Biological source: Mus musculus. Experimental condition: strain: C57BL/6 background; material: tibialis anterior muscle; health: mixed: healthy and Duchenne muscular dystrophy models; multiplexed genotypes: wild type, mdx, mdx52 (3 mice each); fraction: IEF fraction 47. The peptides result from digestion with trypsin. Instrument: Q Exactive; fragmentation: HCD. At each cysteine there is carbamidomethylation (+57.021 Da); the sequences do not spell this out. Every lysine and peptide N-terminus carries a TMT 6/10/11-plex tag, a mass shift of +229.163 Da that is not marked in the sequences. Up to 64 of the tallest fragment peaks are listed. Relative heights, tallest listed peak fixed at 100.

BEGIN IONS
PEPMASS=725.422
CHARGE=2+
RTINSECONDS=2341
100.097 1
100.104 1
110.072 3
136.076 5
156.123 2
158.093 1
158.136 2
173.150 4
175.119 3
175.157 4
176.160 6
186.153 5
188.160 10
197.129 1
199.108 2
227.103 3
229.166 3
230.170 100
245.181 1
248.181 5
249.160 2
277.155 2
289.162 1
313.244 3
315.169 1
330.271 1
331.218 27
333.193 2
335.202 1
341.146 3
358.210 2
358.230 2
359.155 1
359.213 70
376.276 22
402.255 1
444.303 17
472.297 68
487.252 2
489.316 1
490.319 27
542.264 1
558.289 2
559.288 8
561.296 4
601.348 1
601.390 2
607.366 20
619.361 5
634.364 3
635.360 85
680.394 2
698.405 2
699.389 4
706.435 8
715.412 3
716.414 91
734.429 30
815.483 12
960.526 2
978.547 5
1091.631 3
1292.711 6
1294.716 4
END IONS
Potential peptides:
1) ELYVPENK - very strong, 99%
PTMs: only the fixed ones; Molecular formula: C61[13C]8H110N12[15N]2O19; Cleavages seen: 7 of 7; Protein: Bifunctional 3'-phosphoadenosine 5'-phosphosulfate synthase 1 (Papss1, Q60967); Protein's organism: Mus musculus; Observed mass: 1448.829 Da; Order not fixed by the main ion series: none
Peak identities: 230.170 -> cleaved tag, 716.414 -> y4+, 635.360 -> b3+, 359.213 -> b1+, 472.297 -> b2+, 734.429 -> b4+, 331.218 -> a1+, 490.319 -> y2+, 376.276 -> y1+, 607.366 -> a3+, 444.303 -> a2+, 815.483 -> y5+, 706.435 -> a4+, 978.547 -> y6+, 136.076 -> imm. Y, 619.361 -> y3+, 699.389 -> y4-NH3+, 1091.631 -> y7+, 227.103 -> int. PE, 341.146 -> int. PEN, 277.155 -> int. LY, 698.405 -> y4-H2O+, 249.160 -> int. LY-CO, 960.526 -> b6+, 199.108 -> int. PE-CO, 601.348 -> y3-H2O+, 197.129 -> int. VP